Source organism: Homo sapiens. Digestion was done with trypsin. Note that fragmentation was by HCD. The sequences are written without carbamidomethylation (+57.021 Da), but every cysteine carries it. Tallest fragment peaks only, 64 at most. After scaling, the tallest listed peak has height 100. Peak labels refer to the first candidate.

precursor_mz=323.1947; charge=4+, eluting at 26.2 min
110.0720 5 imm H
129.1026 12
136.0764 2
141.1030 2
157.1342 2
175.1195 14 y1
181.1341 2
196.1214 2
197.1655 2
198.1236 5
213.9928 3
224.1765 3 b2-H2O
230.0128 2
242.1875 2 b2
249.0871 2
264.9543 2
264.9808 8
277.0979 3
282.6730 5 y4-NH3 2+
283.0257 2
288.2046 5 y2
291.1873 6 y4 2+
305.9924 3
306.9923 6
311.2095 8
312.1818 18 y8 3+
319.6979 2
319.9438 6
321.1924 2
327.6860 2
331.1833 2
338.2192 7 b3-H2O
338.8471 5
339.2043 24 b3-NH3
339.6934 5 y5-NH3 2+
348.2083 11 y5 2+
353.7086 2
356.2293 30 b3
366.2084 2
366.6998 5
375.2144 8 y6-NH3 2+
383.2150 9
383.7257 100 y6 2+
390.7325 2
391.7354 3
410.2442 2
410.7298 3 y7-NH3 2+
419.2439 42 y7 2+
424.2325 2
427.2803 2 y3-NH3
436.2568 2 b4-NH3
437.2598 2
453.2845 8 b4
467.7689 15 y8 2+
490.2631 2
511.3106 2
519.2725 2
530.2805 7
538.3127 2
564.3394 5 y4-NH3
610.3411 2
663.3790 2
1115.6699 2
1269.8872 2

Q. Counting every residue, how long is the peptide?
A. Its length is 11 residues.

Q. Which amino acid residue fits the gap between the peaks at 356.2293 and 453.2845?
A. The spacing comes out at 97.0552. That corresponds to proline (P), residue mass 97.0528.

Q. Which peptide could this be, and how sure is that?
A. KLNPAANHRLR
Assignment confidence: 0.99
Not ruled out: none found

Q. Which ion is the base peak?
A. The ion observed at m/z 383.7257 is y6 2+. It represents the last 6 residues (ANHRLR), charge 2+.

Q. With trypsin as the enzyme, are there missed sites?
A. 2, after K1 and R9.